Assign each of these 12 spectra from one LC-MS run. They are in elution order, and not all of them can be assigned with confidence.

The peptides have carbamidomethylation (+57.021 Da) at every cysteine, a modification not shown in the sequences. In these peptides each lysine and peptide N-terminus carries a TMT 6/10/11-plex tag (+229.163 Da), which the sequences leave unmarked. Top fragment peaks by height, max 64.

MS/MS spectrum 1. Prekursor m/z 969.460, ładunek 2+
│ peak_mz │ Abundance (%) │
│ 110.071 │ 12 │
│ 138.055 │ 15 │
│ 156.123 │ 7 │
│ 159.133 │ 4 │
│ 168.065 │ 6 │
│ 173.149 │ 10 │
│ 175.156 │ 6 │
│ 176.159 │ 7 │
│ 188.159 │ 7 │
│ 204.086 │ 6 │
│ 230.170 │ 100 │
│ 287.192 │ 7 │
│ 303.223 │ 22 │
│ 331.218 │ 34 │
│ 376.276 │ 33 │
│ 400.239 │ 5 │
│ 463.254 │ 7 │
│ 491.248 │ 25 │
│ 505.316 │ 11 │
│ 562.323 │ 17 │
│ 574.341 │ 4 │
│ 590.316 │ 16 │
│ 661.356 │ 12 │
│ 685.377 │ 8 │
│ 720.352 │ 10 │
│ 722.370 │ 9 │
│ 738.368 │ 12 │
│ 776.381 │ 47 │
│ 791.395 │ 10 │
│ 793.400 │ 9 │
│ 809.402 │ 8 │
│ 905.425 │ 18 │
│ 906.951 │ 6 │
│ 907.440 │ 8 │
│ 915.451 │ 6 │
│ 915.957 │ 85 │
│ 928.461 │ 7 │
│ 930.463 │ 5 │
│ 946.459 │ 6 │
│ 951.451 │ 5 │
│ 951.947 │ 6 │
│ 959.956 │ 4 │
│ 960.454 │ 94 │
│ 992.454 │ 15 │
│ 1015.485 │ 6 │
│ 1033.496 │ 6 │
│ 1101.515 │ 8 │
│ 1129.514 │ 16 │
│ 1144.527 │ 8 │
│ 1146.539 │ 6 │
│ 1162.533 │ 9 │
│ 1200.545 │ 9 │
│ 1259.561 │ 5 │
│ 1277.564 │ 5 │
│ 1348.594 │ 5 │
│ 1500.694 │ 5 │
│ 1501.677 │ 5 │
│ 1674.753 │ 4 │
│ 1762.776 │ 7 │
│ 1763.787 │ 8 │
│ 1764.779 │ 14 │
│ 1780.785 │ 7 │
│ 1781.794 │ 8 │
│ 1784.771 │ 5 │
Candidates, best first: none found

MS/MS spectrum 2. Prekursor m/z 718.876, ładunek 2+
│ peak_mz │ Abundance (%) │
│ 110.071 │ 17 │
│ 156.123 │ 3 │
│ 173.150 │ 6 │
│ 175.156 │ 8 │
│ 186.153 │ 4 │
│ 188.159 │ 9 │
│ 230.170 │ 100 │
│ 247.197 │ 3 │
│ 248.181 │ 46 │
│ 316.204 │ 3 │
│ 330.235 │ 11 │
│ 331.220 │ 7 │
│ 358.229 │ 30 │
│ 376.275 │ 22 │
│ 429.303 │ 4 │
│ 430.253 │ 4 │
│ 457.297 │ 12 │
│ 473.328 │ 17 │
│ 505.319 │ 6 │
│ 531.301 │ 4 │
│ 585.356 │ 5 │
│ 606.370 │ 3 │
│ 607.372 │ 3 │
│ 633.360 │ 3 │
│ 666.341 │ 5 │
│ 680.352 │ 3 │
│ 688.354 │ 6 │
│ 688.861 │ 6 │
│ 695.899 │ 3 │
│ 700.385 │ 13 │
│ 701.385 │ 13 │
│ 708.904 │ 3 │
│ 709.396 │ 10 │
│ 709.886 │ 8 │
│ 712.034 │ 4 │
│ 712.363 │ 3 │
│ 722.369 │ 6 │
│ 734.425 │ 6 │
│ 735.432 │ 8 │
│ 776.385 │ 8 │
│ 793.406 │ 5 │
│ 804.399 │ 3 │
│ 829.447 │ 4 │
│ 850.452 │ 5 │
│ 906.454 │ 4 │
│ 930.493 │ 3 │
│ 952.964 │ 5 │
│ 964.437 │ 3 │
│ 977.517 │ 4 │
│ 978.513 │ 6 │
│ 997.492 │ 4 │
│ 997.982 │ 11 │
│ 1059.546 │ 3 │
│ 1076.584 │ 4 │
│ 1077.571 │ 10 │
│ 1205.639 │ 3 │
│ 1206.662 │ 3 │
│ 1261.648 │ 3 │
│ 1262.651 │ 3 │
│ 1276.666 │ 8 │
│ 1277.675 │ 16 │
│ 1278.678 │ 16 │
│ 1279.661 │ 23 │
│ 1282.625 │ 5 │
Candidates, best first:
  EATADSCPK | 55%
  anything else | 45%
Ion assignments: whole tag (230.170); a1 (331.220); y1 (376.275); b2 (430.253); y2 (473.328); b3 (531.301); y3 (633.360); b6 (804.399); y6 (906.454); b7 (964.437)

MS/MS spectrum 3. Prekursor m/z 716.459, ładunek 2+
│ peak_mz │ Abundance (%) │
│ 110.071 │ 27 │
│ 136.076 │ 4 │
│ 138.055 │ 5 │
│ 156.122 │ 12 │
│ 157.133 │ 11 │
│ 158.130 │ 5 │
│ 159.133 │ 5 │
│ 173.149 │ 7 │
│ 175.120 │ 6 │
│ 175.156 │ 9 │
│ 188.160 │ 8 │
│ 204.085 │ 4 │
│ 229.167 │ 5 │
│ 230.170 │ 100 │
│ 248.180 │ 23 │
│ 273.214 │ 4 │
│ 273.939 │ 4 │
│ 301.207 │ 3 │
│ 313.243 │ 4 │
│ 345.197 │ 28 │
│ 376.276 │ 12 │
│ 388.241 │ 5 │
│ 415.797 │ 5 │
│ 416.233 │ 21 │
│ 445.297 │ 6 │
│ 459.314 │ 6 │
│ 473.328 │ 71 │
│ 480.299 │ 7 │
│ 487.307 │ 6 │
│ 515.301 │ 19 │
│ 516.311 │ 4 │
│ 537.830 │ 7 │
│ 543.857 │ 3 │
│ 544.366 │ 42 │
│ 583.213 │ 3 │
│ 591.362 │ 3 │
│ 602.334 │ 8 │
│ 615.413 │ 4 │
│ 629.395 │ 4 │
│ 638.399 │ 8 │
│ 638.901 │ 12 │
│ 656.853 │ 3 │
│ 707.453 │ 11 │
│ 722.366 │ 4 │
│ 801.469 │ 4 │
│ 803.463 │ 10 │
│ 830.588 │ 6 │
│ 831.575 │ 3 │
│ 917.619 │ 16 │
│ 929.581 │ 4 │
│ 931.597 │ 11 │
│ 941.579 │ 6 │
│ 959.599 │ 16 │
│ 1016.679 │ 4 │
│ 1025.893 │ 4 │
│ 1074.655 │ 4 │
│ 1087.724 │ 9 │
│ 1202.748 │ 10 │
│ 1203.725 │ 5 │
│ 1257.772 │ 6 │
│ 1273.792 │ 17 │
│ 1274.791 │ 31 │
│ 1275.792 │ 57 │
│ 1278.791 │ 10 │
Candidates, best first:
  N[+0.9840]AVSKPK | 99%
Ion assignments: whole tag (230.170); b1 (345.197); y1 (376.276); a2 (388.241); b2 (416.233); y4++ (459.314); y2 (473.328); b5++ (480.299); a3 (487.307); b3 (515.301); y6++ (544.366); b4 (602.334); precursor-H2O++ (707.453); y3 (830.588); y4 (917.619); a5 (931.597); b5-H2O (941.579); b5 (959.599); y5 (1016.679); y6 (1087.724)

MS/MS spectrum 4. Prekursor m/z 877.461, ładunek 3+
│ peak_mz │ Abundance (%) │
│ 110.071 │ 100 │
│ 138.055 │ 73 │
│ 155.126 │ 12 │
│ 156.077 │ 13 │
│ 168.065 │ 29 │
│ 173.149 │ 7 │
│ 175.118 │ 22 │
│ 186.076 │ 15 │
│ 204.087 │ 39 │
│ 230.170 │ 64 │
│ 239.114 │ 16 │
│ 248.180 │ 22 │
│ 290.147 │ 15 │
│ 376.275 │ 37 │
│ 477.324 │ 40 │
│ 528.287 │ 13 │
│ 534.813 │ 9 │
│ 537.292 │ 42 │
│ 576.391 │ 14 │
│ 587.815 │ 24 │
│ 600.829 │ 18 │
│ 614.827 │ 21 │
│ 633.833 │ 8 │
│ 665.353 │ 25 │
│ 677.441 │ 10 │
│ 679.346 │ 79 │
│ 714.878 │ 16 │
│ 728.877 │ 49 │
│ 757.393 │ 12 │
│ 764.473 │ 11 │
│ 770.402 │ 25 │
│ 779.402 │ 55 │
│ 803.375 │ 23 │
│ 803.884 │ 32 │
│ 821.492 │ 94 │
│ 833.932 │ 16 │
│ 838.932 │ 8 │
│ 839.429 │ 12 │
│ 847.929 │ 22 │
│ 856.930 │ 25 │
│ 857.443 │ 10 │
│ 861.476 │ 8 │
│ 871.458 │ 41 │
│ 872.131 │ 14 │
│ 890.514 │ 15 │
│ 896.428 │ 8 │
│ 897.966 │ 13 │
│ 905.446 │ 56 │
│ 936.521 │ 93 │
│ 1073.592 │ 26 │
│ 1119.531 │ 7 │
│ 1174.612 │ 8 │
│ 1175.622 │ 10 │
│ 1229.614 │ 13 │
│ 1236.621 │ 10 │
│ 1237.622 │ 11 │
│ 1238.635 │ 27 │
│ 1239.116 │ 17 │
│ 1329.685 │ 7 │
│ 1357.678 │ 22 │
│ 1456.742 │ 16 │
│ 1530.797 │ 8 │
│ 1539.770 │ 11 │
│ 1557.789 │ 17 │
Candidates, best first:
  SKGSYSCEVTHDGSTVTK | 75%
  anything else | 25%
Ion assignments: Imm-H (110.071); whole tag (230.170); int TH (239.114); y1 (376.275); y2 (477.324); y8-H2O++ (528.287); b6++ (534.813); y8++ (537.292); y3 (576.391); y9++ (587.815); b7++ (614.827); y4 (677.441); b8++ (679.346); b9++ (728.877); y5 (764.473); b10-H2O++ (770.402); b10++ (779.402); y6 (821.492); b11-H2O++ (838.932); b11-NH3++ (839.429); b11++ (847.929); precursor-H2O+++ (871.458); b12-H2O++ (896.428); b12++ (905.446); y7 (936.521); y8 (1073.592); b17-NH3++ (1119.531); y9 (1174.612); y9 M+1 (1175.622); a8 (1329.685); b8 (1357.678); b9 (1456.742); b10-H2O (1539.770); b10 (1557.789)

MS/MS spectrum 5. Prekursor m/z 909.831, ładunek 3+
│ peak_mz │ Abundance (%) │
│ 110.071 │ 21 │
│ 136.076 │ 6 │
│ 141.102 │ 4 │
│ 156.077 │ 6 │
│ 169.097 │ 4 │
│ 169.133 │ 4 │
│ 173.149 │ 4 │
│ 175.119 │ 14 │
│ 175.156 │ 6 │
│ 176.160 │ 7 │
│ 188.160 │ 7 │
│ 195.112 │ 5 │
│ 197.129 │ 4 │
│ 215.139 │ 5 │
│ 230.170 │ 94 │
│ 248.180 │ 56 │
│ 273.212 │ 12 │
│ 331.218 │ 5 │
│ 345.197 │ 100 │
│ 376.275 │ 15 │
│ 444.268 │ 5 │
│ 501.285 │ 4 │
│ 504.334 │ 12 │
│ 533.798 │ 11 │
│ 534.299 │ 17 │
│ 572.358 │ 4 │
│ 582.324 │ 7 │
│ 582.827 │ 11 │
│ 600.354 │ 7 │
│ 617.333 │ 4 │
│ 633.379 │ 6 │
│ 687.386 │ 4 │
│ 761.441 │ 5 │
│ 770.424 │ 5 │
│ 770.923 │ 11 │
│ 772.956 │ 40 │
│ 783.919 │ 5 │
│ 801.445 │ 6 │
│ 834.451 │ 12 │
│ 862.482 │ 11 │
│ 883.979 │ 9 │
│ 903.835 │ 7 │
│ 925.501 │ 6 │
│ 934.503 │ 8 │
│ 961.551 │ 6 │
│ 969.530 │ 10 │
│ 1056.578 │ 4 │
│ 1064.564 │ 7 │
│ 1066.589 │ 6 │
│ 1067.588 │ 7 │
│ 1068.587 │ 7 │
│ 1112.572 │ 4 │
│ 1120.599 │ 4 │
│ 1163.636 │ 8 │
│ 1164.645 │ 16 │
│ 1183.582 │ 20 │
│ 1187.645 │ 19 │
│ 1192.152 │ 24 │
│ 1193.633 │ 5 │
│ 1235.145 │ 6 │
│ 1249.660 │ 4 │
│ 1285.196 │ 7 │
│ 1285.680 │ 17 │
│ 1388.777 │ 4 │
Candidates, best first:
  N[+0.9840]VGVSFYADKPEVTQEQK | 99%
Ion assignments: Imm-Y (136.076); whole tag (230.170); b1 (345.197); y1 (376.275); b2 (444.268); b3 (501.285); y2 (504.334); a4 (572.358); b4 (600.354); y3 (633.379); b5 (687.386); y4 (761.441); b10++ (770.923); y9++ (772.956); b6 (834.451); y5 (862.482); b12++ (883.979); precursor-H2O+++ (903.835); y6 (961.551); y14++ (1064.564); b16++ (1112.572); b9 (1183.582); y8 (1187.645); y17++ (1192.152)

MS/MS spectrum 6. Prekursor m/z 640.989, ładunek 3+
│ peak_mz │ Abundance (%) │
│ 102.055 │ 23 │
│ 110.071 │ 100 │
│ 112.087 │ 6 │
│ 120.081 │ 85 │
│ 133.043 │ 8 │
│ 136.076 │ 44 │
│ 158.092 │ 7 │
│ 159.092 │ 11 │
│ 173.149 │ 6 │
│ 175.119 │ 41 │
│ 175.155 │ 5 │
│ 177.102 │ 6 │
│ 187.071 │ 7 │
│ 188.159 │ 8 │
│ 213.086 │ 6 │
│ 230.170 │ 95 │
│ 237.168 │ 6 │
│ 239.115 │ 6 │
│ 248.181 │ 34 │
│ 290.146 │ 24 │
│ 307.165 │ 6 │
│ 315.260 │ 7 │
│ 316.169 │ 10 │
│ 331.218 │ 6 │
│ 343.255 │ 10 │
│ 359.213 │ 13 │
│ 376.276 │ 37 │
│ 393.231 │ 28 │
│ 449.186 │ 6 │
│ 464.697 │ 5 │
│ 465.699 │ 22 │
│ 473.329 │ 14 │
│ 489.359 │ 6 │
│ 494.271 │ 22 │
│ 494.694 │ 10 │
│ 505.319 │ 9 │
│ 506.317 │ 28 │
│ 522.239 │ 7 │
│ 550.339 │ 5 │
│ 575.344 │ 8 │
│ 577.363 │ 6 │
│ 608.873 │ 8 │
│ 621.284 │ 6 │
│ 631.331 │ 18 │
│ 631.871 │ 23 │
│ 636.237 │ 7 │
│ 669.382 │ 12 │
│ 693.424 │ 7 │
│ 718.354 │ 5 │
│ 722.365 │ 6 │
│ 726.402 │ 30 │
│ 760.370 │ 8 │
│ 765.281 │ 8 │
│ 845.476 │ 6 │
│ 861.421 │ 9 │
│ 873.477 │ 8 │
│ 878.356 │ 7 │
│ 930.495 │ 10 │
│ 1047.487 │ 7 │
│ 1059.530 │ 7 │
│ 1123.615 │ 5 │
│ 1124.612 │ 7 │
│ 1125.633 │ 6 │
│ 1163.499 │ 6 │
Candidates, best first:
  YLYGFGETEHTAFR at M+1 | 99%
Ion assignments: Imm-E (102.055); Imm-H (110.071); Imm-R-NH3 (112.087); Imm-F (120.081); Imm-Y (136.076); y1-NH3 (158.092); y1 (175.119); int GE (187.071); whole tag (230.170); int HT (239.115); y5-H2O++ (307.165); y5++ (316.169); b1 (393.231); y4 (494.271); b2 (506.317); y5 (631.331); b3 (669.382); b4 (726.402); y6 (760.370); a5 (845.476); y7 (861.421); b5 (873.477); b6 (930.495); y9 (1047.487); b7 (1059.530)

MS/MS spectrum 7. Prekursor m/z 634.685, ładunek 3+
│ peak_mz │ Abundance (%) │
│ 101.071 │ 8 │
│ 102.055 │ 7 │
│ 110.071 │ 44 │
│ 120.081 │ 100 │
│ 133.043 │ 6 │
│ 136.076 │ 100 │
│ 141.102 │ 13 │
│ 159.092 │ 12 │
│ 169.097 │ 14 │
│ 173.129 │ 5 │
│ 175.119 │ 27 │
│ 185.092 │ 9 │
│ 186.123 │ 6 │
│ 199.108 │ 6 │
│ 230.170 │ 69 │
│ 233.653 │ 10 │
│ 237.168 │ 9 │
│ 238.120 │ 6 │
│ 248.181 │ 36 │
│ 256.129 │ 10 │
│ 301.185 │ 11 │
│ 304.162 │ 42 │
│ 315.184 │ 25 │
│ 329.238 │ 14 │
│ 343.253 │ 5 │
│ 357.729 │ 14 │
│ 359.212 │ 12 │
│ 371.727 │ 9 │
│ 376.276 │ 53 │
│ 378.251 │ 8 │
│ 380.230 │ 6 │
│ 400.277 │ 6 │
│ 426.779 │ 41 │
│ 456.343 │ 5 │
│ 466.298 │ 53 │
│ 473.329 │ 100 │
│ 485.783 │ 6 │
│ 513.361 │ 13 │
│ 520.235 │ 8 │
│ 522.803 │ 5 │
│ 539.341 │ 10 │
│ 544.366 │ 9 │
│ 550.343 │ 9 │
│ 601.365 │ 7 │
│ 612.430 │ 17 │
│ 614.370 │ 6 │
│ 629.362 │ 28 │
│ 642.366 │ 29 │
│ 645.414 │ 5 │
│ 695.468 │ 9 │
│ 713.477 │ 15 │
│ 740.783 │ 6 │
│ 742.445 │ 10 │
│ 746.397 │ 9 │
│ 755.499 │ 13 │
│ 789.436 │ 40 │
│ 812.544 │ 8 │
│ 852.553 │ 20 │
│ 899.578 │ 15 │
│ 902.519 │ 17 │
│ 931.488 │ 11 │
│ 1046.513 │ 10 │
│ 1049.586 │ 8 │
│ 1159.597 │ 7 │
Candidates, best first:
  VHYILN[+0.9840]GQILTDER at M+1 | 90%
Ion assignments: Imm-Q (101.071); Imm-E (102.055); Imm-H (110.071); Imm-Y (136.076); y1 (175.119); whole tag (230.170); b2++ (233.653); y2 (304.162); b3++ (315.184); b1 (329.238); b4++ (371.727); b2 (466.298); b6++ (485.783); y4 (520.235); a3 (601.365); b3 (629.362); b4 (742.445); y8 (931.488); y9 (1046.513); y10 (1159.597)

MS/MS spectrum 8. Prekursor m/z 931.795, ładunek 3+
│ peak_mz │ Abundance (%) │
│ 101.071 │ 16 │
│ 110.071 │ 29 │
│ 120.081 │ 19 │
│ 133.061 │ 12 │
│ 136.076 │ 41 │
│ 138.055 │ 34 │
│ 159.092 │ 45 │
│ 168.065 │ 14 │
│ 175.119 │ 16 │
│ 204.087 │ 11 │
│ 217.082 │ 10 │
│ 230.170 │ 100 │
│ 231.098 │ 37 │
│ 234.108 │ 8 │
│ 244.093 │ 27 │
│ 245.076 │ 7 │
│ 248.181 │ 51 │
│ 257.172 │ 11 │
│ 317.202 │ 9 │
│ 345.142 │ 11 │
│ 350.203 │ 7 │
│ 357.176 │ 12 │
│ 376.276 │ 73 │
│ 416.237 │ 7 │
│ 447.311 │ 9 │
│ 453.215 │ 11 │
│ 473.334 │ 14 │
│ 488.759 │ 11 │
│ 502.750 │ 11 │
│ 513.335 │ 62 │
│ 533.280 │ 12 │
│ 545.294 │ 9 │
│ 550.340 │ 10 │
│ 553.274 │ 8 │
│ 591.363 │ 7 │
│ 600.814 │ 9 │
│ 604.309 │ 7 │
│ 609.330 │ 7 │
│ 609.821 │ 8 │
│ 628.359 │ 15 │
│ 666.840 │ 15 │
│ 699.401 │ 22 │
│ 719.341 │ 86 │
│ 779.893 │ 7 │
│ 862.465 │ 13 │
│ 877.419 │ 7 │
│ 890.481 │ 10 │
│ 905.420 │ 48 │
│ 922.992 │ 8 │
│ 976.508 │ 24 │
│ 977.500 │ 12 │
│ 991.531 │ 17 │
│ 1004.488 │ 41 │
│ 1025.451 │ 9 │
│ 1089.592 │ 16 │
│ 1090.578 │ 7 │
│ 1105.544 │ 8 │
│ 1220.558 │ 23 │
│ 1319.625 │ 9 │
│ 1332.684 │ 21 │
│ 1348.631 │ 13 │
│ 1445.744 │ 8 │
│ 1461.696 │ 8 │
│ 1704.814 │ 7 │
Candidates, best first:
  SSEADWVTDQLN[+0.9840]QINYADHK | 80%
  SSEADWVTDQLNQ[+0.9840]INYADHK | 15%
Ion assignments (best match): Imm-Q (101.071); Imm-H (110.071); Imm-Y (136.076); Imm-W (159.092); int SE (217.082); whole tag (230.170); int DQ (244.093); y2++ (257.172); b1 (317.202); int TDQ (345.142); y4++ (350.203); int DQL (357.176); y1 (376.276); y6++ (488.759); y2 (513.335); b3 (533.280); y7++ (545.294); y8-NH3++ (600.814); b4 (604.309); y8++ (609.330); y3 (628.359); y9++ (666.840); y4 (699.401); b5 (719.341); y5 (862.465); b6 (905.420); y6 (976.508); b7 (1004.488); y7 (1089.592); b8 (1105.544); b9 (1220.558); y9 (1332.684); b10 (1348.631); y10 (1445.744); b11 (1461.696); b13 (1704.814)

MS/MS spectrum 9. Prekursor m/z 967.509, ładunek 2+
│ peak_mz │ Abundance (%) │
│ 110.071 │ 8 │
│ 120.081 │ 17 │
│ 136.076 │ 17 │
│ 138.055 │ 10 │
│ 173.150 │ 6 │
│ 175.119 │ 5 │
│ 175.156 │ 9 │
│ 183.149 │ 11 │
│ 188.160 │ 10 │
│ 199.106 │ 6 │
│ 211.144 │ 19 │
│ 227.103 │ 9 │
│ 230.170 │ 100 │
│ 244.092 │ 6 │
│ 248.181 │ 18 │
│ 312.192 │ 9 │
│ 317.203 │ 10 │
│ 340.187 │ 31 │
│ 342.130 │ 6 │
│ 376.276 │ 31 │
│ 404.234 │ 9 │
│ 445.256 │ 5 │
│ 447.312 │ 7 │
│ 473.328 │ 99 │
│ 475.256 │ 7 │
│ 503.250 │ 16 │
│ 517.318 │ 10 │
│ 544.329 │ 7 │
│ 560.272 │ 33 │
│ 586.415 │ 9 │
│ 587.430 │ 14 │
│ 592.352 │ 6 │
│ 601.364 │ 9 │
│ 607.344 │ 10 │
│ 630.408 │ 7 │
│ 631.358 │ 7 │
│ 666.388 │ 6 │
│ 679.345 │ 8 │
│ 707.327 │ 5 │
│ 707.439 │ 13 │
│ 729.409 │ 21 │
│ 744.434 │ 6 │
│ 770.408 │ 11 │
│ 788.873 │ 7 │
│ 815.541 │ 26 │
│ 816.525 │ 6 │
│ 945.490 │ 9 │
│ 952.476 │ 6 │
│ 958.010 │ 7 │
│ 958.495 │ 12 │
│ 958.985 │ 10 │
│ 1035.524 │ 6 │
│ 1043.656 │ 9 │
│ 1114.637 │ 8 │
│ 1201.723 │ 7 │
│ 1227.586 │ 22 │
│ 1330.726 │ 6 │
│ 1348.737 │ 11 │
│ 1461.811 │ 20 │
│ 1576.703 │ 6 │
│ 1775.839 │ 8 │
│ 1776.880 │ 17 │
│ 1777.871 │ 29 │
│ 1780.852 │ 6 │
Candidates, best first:
  SSLICQATDFSPK, carrying a sodium ion in place of a proton (+21.982 Da) at an undetermined site | 90%
Ion assignments: Imm-F (120.081); whole tag (230.170); b1 (317.203); y1 (376.276); b2 (404.234); y2 (473.328); b3 (517.318); b4 (630.408); y4 (707.439); y6 (945.490); precursor-H2O++ (958.495); precursor-NH3++ (958.985); b9 (1227.586)

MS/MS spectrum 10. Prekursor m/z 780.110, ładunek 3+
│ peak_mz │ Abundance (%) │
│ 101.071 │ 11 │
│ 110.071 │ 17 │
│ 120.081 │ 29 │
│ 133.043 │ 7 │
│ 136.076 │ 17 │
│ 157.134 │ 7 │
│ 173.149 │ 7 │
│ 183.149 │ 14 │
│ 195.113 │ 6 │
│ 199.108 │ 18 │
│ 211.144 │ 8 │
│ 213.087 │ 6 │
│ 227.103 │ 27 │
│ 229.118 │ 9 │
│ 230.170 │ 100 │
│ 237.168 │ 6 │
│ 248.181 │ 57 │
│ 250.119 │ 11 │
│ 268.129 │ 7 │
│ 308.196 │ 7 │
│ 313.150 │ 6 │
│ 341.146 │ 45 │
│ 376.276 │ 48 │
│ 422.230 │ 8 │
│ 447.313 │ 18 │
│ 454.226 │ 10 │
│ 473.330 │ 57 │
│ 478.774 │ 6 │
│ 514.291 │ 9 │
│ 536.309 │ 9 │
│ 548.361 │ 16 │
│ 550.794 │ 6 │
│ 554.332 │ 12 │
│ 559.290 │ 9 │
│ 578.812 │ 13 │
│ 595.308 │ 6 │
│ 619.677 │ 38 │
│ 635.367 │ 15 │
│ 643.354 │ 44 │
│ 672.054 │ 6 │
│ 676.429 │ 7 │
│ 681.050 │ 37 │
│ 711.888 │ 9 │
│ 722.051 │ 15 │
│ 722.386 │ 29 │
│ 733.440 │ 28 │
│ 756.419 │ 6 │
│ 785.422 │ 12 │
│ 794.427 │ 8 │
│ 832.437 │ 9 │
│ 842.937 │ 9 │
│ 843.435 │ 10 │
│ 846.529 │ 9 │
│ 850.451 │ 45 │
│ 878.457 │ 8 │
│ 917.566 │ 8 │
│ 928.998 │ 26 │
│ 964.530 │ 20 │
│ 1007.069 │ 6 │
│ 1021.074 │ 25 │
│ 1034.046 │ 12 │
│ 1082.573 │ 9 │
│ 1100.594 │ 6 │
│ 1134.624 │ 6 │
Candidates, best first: no reliable match

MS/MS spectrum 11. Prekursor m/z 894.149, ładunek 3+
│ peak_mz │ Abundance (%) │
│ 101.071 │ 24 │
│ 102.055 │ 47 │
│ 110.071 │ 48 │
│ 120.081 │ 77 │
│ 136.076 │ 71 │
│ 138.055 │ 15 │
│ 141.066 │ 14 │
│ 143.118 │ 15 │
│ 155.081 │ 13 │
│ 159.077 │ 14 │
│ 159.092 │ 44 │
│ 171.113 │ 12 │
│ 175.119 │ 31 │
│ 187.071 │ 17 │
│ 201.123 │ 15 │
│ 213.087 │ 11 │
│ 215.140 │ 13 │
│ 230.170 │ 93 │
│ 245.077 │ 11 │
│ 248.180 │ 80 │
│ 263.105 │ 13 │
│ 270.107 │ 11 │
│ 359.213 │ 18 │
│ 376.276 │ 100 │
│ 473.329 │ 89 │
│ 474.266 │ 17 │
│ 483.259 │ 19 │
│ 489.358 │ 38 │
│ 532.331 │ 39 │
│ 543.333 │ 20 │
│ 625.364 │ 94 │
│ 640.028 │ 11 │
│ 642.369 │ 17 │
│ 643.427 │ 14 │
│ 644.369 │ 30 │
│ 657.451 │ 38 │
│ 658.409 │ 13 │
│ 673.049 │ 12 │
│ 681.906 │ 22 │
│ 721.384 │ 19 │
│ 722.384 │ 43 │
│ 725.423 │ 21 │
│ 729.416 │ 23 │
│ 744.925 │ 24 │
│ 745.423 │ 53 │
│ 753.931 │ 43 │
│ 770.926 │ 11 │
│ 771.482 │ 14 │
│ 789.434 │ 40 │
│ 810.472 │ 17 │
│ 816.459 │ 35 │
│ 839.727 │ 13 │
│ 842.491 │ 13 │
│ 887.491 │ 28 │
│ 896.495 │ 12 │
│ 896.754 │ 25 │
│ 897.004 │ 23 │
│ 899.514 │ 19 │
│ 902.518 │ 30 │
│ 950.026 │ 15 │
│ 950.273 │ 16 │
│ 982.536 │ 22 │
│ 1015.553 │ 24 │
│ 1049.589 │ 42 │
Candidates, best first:
  ALECLGGVSISGRTDYN[+0.9840]PALK | 30%
  ALECLGGVSISGRTDYNPALK at M+1 | 15%
  anything else | 55%
Ion assignments (best match): Imm-E (102.055); Imm-Y (136.076); whole tag (230.170); y1 (376.276); y2 (489.358); b3 (543.333); y4 (657.451); b5 (816.459)

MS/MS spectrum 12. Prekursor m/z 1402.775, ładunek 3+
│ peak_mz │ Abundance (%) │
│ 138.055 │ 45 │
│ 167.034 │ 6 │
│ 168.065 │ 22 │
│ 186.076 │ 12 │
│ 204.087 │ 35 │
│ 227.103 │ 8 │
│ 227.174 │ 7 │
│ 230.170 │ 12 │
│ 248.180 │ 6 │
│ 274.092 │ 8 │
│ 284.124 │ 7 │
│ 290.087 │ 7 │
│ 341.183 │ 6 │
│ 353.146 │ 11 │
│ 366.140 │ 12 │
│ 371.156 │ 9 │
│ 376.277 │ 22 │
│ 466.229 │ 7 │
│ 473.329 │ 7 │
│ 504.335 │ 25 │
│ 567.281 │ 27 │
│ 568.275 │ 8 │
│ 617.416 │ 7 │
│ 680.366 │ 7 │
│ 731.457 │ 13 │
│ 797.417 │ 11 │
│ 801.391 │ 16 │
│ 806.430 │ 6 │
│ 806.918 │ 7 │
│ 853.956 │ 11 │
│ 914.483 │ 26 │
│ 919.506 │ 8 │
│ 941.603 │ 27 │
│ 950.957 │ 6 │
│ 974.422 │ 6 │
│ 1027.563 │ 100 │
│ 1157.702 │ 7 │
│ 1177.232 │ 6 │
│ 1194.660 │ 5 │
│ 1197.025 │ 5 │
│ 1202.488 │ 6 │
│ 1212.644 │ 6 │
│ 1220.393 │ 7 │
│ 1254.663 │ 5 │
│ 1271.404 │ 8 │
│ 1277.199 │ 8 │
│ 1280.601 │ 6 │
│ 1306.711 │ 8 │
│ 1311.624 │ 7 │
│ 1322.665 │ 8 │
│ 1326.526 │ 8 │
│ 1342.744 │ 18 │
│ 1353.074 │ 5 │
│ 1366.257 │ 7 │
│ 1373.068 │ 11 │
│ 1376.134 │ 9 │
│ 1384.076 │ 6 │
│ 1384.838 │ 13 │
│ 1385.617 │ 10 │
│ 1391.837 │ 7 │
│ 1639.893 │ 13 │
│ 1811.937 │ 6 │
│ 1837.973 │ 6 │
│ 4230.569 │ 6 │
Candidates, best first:
  ANQEELLPEGSITLIILLTDGDPTVGETNPLNIQK at M+2 | 90%
Ion assignments: whole tag (230.170); int PEG (284.124); int PEGS (371.156); y1 (376.277); y2 (504.335); y3 (617.416); y4 (731.457); b5 (801.391); b6 (914.483); y6 (941.603); b7 (1027.563); y10 (1342.744); y13 (1639.893); y15 (1811.937)

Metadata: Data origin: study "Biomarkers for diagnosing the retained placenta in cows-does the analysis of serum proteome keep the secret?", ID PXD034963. The specimen is from Bos taurus. The study asked whether the serum proteome of dairy cows reveals biomarkers of retained placenta. Serum collected 12-24 h after calving from 9 cows with retained placenta and 6 with physiologic puerperium was compared by TMT-labelled LC-MS/MS, with each run holding five samples plus a pooled internal standard. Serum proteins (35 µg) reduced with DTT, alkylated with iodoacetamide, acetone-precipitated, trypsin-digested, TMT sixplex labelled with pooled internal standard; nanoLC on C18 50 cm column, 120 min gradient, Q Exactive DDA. Sample conditions: material: serum; time: 12-24 h after calving; mixed groups: retained placenta and physiologic puerperium samples plus pooled internal standard. The sample was digested using trypsin. Mass spectrometer: Q Exactive.